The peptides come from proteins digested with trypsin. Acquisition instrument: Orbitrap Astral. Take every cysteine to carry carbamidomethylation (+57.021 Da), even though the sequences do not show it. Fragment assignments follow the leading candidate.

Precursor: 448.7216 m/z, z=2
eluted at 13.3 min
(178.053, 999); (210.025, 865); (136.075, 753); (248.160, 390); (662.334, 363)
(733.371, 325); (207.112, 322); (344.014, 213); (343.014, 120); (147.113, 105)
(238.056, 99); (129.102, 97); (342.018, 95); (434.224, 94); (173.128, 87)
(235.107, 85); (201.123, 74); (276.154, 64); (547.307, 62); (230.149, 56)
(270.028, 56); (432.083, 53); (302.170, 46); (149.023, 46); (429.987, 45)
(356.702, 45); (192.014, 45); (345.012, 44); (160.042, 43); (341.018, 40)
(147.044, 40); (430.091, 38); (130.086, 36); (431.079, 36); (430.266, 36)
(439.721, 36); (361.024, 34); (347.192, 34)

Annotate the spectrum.
imm(Y) 136.075
y6 662.334
y7 733.371
a2 207.112
y1 147.113
y1-18 129.102
y4 434.224
b2 235.107
y2 276.154
y5 547.307
y1-17 130.086
y3 347.192

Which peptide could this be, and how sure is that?
  YADLSAEK	very high

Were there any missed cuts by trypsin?
No.

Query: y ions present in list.
y1, y2, y3, y4, y5, y6 and y7.